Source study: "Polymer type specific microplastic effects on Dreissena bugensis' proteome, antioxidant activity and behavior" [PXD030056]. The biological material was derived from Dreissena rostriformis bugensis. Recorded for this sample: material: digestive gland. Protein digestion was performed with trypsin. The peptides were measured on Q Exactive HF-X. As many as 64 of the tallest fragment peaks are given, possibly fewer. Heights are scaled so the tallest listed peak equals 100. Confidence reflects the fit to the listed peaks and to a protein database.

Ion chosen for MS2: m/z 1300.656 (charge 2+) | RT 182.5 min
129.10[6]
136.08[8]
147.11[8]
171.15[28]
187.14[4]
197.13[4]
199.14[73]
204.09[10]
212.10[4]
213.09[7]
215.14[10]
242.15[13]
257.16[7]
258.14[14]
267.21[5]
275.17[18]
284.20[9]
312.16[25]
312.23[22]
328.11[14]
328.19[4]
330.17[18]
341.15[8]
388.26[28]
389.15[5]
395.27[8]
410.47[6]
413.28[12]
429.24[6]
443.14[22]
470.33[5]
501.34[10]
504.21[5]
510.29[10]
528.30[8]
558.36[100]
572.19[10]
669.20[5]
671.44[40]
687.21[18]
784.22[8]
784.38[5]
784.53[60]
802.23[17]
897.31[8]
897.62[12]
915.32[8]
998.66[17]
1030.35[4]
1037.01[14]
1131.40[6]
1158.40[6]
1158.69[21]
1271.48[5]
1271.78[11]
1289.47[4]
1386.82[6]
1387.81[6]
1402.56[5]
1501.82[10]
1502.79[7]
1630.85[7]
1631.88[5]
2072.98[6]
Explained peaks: [(147.11, "y1+"), (275.17, "y2+"), (388.26, "y3+"), (501.34, "y4+"), (558.36, "y5+"), (671.44, "y6+"), (784.53, "y7+"), (897.62, "y8+"), (998.66, "y9+"), (1158.69, "y10+"), (1271.78, "y11+"), (1386.82, "y12+"), (1501.82, "y13+"), (1630.85, "y14+"), (2072.98, "y18+"), (1037.01, "y18++"), (199.14, "b2+"), (312.23, "b3+"), (413.28, "b4+"), (528.30, "b5+"), (129.10, "y1-H2O+"), (257.16, "y2-H2O+"), (258.14, "y2-NH3+"), (395.27, "b4-H2O+"), (510.29, "b5-H2O+"), (171.15, "a2+"), (187.14, "int LT-CO"), (197.13, "int LT-H2O"), (213.09, "int DP"), (215.14, "int LT"), (242.15, "int LQ"), (284.20, "int LIG"), (312.16, "int LTD-H2O"), (328.11, "int DPD"), (330.17, "int LTD"), (389.15, "int DLC[+57.0215]"), (443.14, "int DPDD"), (572.19, "int PDDDE"), (687.21, "int PDDDED")]
Leading candidate: VVLTDPDDDEDDLC[+57.0215]TILIGLLQK
P(correct): 0.99
Modifications: carbamidomethylation on C14; Formula: C112H186N26O42S; Calculated mass: 2599.2939 Da; Matched intensity: 82%; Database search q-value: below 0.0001; Precursor neutral mass: 2599.297 Da; Residues the ladder does not order: P6-D9